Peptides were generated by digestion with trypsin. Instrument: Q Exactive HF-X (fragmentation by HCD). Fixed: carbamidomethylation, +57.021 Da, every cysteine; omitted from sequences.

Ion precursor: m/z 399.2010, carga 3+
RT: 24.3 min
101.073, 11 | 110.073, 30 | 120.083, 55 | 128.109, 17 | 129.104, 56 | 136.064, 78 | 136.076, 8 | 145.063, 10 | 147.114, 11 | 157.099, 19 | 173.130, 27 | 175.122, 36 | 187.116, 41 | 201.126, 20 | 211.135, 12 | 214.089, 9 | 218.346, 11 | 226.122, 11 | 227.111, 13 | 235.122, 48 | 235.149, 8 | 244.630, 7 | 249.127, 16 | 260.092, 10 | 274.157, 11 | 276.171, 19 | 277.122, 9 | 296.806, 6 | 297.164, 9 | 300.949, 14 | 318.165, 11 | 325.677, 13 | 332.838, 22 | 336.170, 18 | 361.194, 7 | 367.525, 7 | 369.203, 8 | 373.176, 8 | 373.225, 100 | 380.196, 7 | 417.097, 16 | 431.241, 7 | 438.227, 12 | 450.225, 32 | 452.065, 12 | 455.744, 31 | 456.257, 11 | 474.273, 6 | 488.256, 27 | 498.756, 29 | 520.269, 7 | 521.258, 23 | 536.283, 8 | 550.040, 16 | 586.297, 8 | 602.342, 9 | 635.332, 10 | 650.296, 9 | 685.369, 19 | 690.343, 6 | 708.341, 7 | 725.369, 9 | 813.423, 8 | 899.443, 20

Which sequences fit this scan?
  PHTLSGDDPTR (secure, 99%)

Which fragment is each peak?
373.225 y3
235.122 b2
187.116 y3 2+
175.122 y1
110.073 imm. H
488.256 y4
276.171 y2
336.170 b3
318.165 b3-H2O
260.092 SGD internal
297.164 b6 2+
373.176 LSGD internal
536.283 b5
708.341 b7
244.630 y4 2+
431.241 b4-H2O

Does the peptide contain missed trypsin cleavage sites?
It has none.

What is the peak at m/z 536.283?
m/z 536.283 is b5: the first 5 residues (PHTLS), charge 1+.

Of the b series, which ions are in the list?
b2, b3, b5, b6 and b7.